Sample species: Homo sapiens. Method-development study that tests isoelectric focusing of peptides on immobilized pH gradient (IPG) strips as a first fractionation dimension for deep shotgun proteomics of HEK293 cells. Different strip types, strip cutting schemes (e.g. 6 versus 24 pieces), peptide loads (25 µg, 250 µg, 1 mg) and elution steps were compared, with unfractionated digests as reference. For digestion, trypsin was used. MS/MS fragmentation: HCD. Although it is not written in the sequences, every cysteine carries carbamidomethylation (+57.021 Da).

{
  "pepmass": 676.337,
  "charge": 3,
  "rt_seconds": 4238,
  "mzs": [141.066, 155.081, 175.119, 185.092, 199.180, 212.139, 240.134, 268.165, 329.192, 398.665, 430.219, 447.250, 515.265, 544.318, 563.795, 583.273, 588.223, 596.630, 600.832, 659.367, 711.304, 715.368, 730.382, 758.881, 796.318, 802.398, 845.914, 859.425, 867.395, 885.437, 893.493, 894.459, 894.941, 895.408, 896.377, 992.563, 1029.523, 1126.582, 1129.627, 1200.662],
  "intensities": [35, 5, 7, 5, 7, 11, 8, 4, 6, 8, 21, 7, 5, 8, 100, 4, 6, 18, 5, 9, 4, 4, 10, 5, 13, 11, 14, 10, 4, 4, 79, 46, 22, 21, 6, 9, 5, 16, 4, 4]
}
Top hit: [Carbamyl]-PVPSSSGGDAHVPHGSQVIR
How sure: 99%
PTMs: carbamylation on the N-terminus
Elemental formula: C85H135N29O29
Theoretical neutral mass: 2025.9980 Da
Matched intensity: 40%
Organism: Homo sapiens
Observed mass: 2025.989 Da
Marked peaks: y1 (175.119); y8 (893.493); y8(2+) (447.250); y9 (992.563); y10 (1129.627); y11 (1200.662); y11(2+) (600.832); y14(2+) (715.368); y15(2+) (758.881); y16(2+) (802.398); y17(2+) (845.914); y18(3+) (596.630); b1 (141.066); b2 (240.134); y18-H2O(2+) (885.437); a2 (212.139); internal PS (185.092)